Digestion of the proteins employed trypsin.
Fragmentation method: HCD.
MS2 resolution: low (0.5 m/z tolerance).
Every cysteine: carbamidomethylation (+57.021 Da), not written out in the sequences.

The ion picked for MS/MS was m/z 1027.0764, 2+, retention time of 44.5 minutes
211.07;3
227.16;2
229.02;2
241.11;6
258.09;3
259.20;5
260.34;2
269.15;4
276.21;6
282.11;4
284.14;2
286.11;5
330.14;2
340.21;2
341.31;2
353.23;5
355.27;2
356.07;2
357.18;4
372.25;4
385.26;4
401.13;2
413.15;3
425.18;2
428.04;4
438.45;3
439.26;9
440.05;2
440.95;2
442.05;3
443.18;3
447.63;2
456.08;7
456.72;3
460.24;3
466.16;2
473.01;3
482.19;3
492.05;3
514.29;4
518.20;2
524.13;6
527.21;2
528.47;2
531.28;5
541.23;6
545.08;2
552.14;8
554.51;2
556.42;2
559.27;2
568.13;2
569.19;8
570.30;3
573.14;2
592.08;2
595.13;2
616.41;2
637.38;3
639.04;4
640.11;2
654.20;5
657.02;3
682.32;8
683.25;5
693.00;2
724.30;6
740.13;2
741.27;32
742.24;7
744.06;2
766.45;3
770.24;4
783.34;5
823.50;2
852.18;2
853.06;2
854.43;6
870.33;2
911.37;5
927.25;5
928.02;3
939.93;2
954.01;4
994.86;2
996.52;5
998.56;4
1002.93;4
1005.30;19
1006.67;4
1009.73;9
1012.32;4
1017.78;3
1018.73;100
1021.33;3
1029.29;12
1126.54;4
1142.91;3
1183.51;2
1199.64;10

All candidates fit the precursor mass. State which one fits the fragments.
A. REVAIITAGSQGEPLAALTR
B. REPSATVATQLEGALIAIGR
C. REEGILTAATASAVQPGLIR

REVAIITAGSQGEPLAALTR, option A. In terms of matched b and y ions, the counts are 23 for A, 8 for B and 9 for C.

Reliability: very high, 99%
Explained peaks: [(741.27, "y7"), (1199.64, "y12"), (439.26, "b4-NH3"), (682.32, "b6"), (552.14, "b5-NH3"), (569.19, "b5"), (742.24, "y7 13C"), (456.08, "b4"), (724.30, "y7-NH3"), (541.23, "a5"), (854.43, "b8"), (783.34, "b7"), (286.11, "b2"), (911.37, "b9"), (531.28, "y5"), (683.25, "b6 13C"), (269.15, "b2-NH3"), (998.56, "b10"), (1126.54, "b11"), (357.18, "a3"), (443.18, "y4-NH3"), (570.30, "b5 13C"), (766.45, "b7-NH3"), (460.24, "y4"), (870.33, "y8"), (1183.51, "b12")]